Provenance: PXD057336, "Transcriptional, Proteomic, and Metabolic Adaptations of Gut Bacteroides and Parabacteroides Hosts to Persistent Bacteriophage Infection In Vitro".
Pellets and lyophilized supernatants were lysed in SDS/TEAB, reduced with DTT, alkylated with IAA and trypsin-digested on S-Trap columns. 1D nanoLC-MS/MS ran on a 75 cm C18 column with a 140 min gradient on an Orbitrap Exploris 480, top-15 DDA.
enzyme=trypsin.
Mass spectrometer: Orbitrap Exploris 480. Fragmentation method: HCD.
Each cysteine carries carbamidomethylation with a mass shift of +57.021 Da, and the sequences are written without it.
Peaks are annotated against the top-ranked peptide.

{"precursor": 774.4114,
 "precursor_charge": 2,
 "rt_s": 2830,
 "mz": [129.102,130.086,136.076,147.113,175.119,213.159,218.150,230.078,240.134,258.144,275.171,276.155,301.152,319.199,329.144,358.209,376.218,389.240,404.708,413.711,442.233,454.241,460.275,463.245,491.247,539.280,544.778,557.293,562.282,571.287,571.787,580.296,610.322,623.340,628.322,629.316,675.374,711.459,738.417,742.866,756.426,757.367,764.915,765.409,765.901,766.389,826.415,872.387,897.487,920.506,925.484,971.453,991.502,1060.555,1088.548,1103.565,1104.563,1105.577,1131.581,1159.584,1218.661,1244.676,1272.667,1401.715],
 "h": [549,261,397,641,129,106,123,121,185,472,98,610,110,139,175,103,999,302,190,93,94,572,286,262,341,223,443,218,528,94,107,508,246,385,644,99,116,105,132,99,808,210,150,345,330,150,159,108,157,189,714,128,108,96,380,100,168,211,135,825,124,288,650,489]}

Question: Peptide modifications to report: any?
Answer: Negative.

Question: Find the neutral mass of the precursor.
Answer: That works out to 1546.808 Da: (m/z − 1.00728) × 2.

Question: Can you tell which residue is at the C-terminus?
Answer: Lysine, K.

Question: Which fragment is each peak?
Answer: 1159.584 [b11], 925.484 [b9], 1272.667 [b12], 147.113 [y1], 276.155 [y2], 454.241 [b9-H2O++], 129.102 [y1-H2O], 580.296 [b11++], 1401.715 [b13], 258.144 [y2-H2O], 544.778 [b10++], 136.076 [imm. Y], 623.340 [y5], 1088.548 [b10], 765.409 [precursor-H2O++], 765.901 [precursor-NH3++], 389.240 [y3], 1244.676 [a12], 460.275 [y4], 463.245 [b9++], 130.086 [y1-NH3], 404.708 [b8-H2O++], 920.506 [y8], 826.415 [b8], 897.487 [a9], 571.787 [b11-NH3++], 1060.555 [a10], 571.287 [b11-H2O++], 413.711 [b8++]

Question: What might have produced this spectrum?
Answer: SRGNVNPTVYAIEK
Chance of being right: 98%

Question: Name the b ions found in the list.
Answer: b8, b9, b10, b11, b12 and b13.

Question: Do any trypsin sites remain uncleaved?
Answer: After R2; 1 in total.

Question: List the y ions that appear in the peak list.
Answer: y1, y2, y3, y4, y5 and y8.

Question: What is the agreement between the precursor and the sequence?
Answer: Calc. m/z 774.4125, error -1.4 ppm.